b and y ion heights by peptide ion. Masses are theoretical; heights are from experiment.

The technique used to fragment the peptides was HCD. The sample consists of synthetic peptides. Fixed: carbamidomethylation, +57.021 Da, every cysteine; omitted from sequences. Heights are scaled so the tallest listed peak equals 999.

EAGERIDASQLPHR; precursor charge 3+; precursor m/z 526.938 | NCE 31
'175.119' '130' y1
'201.087' '40' b2
'205.119' '190' y3^2+
'261.661' '30' y4^2+
'312.178' '50' y2
'325.690' '10' y5^2+
'369.206' '20' y6^2+
'404.725' '20' y7^2+
'409.231' '999' y3
'462.238' '10' y8^2+
'465.220' '20' b9^2+
'522.315' '200' y4
'529.249' '20' b10^2+
'596.831' '30' y10^2+
'650.373' '80' y5
'656.336' '20' b6
'689.863' '290' y12^2+
'725.381' '100' y13^2+
'737.405' '40' y6
'771.363' '30' b7
'808.442' '20' y7
'842.400' '30' b8
'929.432' '40' b9
'1057.491' '100' b10
'1170.575' '20' b11

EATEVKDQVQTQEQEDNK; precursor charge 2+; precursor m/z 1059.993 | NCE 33
'147.113' '200' y1
'201.087' '140' b2
'261.156' '809' y2
'302.135' '190' b3
'376.183' '450' y3
'431.177' '799' b4
'505.225' '350' y4
'530.246' '210' b5
'633.284' '330' y5
'658.341' '200' b6
'762.326' '440' y6
'773.368' '440' b7
'795.374' '270' y13^2+
'844.908' '130' y14^2+
'890.385' '290' y7
'901.426' '320' b8
'959.953' '210' y16^2+
'991.433' '529' y8
'995.472' '549' y17^2+
'1000.495' '330' b9
'1119.491' '679' y9
'1218.560' '470' y10
'1229.601' '120' b11
'1346.618' '300' y11
'1461.645' '999' y12
'1589.740' '739' y13

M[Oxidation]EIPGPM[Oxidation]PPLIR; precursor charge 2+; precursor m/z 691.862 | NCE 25
'277.085' '230' b2
'390.169' '619' b3
'420.244' '20' y7^2+
'497.281' '619' y9^2+
'553.823' '90' y10^2+
'595.393' '60' y5
'788.332' '20' b7
'839.481' '30' y7
'896.502' '30' y8
'993.555' '999' y9
'1106.639' '30' y10

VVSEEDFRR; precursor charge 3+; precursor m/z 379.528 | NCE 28
'175.119' '50' y1
'199.144' '50' b2
'239.648' '150' y3^2+
'297.161' '30' y4^2+
'361.683' '60' y5^2+
'426.204' '30' y6^2+
'469.720' '999' y7^2+
'478.288' '20' y3
'519.254' '370' y8^2+

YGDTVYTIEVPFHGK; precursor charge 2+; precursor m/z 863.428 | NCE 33
'147.113' '40' y1
'204.134' '80' y2
'221.092' '70' b2
'336.119' '280' b3
'341.193' '360' y3
'437.167' '200' b4
'488.262' '50' y4
'536.235' '100' b5
'585.314' '999' y5
'684.383' '190' y6
'699.298' '20' b6
'813.425' '130' y7
'926.509' '120' y8
'1027.557' '290' y9
'1190.620' '380' y10
'1289.689' '60' y11
'1390.737' '20' y12

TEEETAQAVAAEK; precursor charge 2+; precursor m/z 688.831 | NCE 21
'147.113' '110' y1
'231.098' '999' b2
'276.155' '150' y2
'347.193' '260' y3
'360.140' '410' b3
'418.230' '619' y4
'444.743' '20' y9^2+
'489.183' '340' b4
'517.298' '200' y5
'573.786' '360' y11^2+
'588.335' '370' y6
'590.230' '190' b5
'638.307' '40' y12^2+
'661.268' '190' b6
'716.394' '470' y7
'787.431' '539' y8
'789.326' '110' b7
'860.363' '120' b8
'888.479' '579' y9
'959.432' '180' b9
'1017.521' '380' y10
'1030.469' '90' b10
'1101.506' '50' b11
'1146.564' '739' y11
'1230.548' '50' b12

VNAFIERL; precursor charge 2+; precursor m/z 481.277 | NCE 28
'132.102' '70' y1
'214.119' '509' b2
'285.156' '210' b3
'288.203' '40' y2
'339.203' '20' y5^2+
'417.246' '260' y3
'530.330' '649' y4
'677.398' '579' y5
'748.435' '999' y6
'862.478' '390' y7

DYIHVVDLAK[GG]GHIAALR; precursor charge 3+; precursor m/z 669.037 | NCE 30
'175.119' '176' y1
'279.098' '373' b2
'288.203' '55' y2
'340.714' '99' y6^2+
'359.240' '132' y3
'369.224' '99' y7^2+
'392.182' '44' b3
'430.277' '373' y4
'490.293' '318' y8^2+
'525.812' '198' y9^2+
'529.241' '538' b4
'543.361' '285' y5
'582.354' '351' y10^2+
'628.309' '329' b5
'639.867' '307' y11^2+
'680.420' '263' y6
'689.402' '999' y12^2+
'727.377' '110' b6
'731.875' '55' b12^2+
'737.442' '691' y7
'738.936' '823' y13^2+
'788.418' '66' b13^2+
'807.465' '856' y14^2+
'842.404' '165' b7
'864.007' '88' y15^2+
'915.997' '33' b16^2+
'955.488' '99' b8
'979.580' '198' y8
'1026.526' '77' b9
'1050.617' '132' y9
'1278.728' '77' y11
'1377.796' '88' y12

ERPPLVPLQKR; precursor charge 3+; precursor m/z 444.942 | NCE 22
'240.632' '40' b4^2+
'297.174' '80' b5^2+
'321.208' '999' y5^2+
'346.708' '100' b6^2+
'370.742' '60' y6^2+
'395.235' '40' b7^2+
'431.272' '60' y3
'524.337' '40' y9^2+
'544.357' '60' y4
'593.341' '659' b5
'641.409' '839' y5
'692.409' '440' b6
'740.478' '20' y6

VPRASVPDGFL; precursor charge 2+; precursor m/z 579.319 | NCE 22
'132.102' '90' y1
'279.170' '140' y2
'336.192' '40' y3
'353.230' '10' b3
'354.214' '10' b7^2+
'411.727' '20' b8^2+
'440.238' '170' b9^2+
'511.299' '40' b5
'513.772' '999' b10^2+
'529.785' '70' y10^2+
'548.271' '589' y5
'610.367' '749' b6
'647.340' '20' y6
'822.447' '100' b8
'879.468' '340' b9
'1026.537' '140' b10
'1058.563' '10' y10

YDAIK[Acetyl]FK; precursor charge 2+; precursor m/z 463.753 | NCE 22
'147.113' '30' y1
'279.098' '629' b2
'294.181' '80' y2
'324.708' '20' y5^2+
'350.135' '220' b3
'464.287' '390' y3
'577.371' '260' y4
'633.324' '10' b5
'648.408' '999' y5
'763.435' '579' y6

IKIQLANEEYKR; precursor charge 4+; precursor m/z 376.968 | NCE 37
'175.119' '999' y1
'233.642' '130' y3^2+
'242.186' '210' b2
'298.164' '20' y4^2+
'303.214' '380' y2
'355.270' '80' b3
'362.685' '50' y5^2+
'419.706' '140' y6^2+
'455.225' '100' y7^2+
'466.277' '789' y3
'483.329' '140' b4
'511.767' '20' y8^2+
'595.320' '579' y4
'724.362' '380' y5
'838.405' '250' y6
'909.442' '230' y7
'1022.527' '80' y8

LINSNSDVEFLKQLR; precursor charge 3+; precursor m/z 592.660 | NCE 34
'175.119' '390' y1
'227.175' '519' b2
'288.203' '240' y2
'341.218' '90' b3
'402.758' '100' y6^2+
'416.262' '509' y3
'467.279' '80' y7^2+
'516.814' '250' y8^2+
'544.357' '529' y4
'617.843' '380' y10^2+
'657.441' '380' y5
'674.865' '380' y11^2+
'718.381' '529' y12^2+
'775.402' '999' y13^2+
'804.509' '470' y6
'831.944' '100' y14^2+
'933.552' '579' y7
'1032.620' '240' y8
'1147.647' '190' y9
'1234.679' '180' y10
'1348.722' '60' y11

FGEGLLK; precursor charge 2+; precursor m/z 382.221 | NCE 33
'147.113' '370' y1
'205.097' '180' b2
'260.197' '549' y2
'334.140' '20' b3
'373.281' '60' y3
'391.161' '40' b4
'430.302' '300' y4
'559.345' '170' y5
'616.366' '999' y6